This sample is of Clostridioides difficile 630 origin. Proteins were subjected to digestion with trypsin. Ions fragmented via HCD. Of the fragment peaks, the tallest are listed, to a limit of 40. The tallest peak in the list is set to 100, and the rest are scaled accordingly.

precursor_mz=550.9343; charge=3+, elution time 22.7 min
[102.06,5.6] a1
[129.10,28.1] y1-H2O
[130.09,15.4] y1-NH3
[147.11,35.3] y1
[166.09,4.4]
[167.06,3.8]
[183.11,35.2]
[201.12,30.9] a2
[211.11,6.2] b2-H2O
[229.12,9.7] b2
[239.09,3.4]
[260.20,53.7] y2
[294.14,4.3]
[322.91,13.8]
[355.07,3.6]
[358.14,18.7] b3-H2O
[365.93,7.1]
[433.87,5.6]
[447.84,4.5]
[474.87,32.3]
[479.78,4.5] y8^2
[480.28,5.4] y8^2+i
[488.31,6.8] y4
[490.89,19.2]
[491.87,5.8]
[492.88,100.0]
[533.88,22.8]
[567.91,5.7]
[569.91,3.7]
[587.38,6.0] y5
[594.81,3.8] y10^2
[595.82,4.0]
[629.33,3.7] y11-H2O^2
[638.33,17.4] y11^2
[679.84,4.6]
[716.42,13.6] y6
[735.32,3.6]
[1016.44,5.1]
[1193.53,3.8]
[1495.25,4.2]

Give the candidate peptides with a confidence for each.
EVM(+15.99)SDDNKEVLDIK
Confidence: 0.99
Not ruled out: -

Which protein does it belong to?
Band 7 domain-containing protein (CD630_08810, Q18A72), residues 323 to 336.